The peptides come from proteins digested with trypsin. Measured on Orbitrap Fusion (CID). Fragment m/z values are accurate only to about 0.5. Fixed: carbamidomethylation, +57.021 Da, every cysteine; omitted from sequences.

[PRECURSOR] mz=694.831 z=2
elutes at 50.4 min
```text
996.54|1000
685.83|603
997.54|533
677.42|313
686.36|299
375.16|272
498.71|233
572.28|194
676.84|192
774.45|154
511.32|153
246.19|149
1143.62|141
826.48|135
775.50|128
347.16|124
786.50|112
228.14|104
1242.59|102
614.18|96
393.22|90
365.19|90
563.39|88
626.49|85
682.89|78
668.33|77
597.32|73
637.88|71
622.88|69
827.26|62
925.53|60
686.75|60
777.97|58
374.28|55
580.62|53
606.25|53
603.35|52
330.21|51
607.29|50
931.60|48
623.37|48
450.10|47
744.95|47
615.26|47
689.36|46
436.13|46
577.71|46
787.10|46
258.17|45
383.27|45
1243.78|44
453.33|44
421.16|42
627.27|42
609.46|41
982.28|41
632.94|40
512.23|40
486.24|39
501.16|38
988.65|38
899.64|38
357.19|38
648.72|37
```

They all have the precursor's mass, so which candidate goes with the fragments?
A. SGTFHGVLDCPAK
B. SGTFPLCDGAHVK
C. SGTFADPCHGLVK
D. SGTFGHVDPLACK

B, sequence SGTFPLCDGAHVK.

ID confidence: near certain
Annotated peaks: {"996.54": "y9", "685.83": "p-H2O^2+", "997.54": "y9 isotope", "375.16": "b4-H2O", "498.71": "y9^2+", "572.28": "y10^2+ or b11^2+", "511.32": "y5", "246.19": "b3 or y2", "1143.62": "y10", "786.50": "y7", "228.14": "b3-H2O", "1242.59": "b12", "393.22": "b4", "365.19": "a4", "563.39": "y10-H2O^2+ or b11-H2O^2+", "626.49": "y6", "622.88": "y11^2+", "603.35": "b6", "383.27": "y3", "1243.78": "b12 isotope", "512.23": "y5 isotope", "899.64": "y8"}